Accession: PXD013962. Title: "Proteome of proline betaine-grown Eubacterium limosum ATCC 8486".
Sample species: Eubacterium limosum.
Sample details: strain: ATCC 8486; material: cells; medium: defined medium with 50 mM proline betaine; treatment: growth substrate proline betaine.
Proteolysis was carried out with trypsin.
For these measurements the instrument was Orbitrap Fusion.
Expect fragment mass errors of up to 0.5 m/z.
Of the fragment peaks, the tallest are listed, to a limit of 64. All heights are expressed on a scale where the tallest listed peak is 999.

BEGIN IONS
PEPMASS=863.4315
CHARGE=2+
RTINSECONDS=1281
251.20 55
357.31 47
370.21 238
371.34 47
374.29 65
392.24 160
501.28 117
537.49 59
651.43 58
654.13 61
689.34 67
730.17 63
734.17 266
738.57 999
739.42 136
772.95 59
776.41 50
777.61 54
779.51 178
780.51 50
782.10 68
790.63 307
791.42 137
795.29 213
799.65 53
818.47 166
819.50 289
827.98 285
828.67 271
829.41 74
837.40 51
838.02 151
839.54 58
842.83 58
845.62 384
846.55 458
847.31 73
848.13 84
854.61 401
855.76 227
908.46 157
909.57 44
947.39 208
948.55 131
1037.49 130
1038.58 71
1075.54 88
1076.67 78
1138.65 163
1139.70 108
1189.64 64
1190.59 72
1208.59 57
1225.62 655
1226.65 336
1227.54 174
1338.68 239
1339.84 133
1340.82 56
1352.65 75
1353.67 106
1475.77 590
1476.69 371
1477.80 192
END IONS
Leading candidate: HIHLSTEEGANYNLK
Match confidence: very high, 99%
Modifications: none; Elemental formula: C75H116N22O25; Calculated monoisotopic mass: 1724.8482 Da; Intensity explained: 64%; Bonds covered: 13 of 14; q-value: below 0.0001
Assigned peaks:
738.57	y13(2+)
1225.62	y11
1475.77	y13
854.61	prec-H2O(2+)
1476.69	y13 M+1
1226.65	y11 M+1
790.63	b14(2+)
734.17	b13(2+)
1338.68	y12
370.21	b3-H2O
795.29	y14(2+)
947.39	b8
779.51	y7
818.47	b7
1138.65	y10
908.46	y8
1339.84	y12 M+1
948.55	b8 M+1
1037.49	y9
501.28	b4
1139.70	y10 M+1
1075.54	b10
1352.65	b12
1038.58	y9 M+1
689.34	b6
374.29	y3
1189.64	b11
537.49	y4
651.43	y5
1208.59	y11-NH3
251.20	b2
780.51	y7 M+1
371.34	b3-H2O M+1
357.31	y3-NH3
909.57	y8 M+1